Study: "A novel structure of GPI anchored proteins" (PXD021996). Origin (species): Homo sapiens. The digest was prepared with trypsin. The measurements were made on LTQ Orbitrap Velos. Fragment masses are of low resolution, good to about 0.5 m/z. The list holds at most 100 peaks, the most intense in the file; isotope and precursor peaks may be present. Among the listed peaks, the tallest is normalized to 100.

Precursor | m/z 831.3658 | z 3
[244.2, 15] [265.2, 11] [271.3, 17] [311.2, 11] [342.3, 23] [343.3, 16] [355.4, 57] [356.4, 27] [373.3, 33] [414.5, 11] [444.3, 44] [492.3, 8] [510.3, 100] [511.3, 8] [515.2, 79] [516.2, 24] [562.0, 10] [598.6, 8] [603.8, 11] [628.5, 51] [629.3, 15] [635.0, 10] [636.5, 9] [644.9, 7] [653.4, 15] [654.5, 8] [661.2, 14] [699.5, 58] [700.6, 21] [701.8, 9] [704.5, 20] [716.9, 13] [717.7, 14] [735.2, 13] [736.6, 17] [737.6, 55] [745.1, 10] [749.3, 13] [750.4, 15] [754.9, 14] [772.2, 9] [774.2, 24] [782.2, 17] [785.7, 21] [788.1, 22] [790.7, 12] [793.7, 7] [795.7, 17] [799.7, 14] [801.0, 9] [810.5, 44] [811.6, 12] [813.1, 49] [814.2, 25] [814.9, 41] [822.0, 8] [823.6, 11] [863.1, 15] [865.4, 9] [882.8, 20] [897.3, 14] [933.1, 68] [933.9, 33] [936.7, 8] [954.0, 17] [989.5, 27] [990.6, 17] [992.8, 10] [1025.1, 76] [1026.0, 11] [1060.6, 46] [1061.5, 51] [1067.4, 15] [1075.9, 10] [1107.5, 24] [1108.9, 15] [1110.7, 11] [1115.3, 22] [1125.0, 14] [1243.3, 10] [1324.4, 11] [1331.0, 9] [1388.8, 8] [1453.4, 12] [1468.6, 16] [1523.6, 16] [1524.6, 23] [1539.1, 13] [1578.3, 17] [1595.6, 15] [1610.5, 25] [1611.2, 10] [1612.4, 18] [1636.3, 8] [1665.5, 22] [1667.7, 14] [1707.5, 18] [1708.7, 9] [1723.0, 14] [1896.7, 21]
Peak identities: y2 +PK (244.2), y3 +E (373.3), y4 +A (444.3), y5 +A (515.2), y6 +L (628.5), y7 +A (699.5), y8++ +Q (414.5), y10 +C[Trioxidation]E (1107.5), y19++ (1075.9), b3 +KAA (271.3), b4 +A (342.3), b6 +PA (510.3), b8 +PE (736.6), b9 +E (865.4), b16++ (897.3), b17++ +A (933.1), b18++ +L (989.5), b19++ +A (1025.1), b20++ +A (1060.6), b21++ +E (1125.0), y8-NH3 (810.5), b6-H2O (492.3), b6 M+1 (511.3), y5 M+1 (516.2), y6 M+1 (629.3), y7 M+1 (700.6), y8-NH3 M+1 (811.6)
First choice: KAAAPAPEEEM[Oxidation]DEC[Trioxidation]EQALAAEPK, 85%
Formula: C101H162N26O43S2
Theoretical neutral mass: 2491.0731 Da
Precursor mass error: +1.0 ppm
Intensity explained: 41%
Stretches of unproven order: K1-A3, P5-A6, P7-E8, E10-E13, C14-E15, P22-K23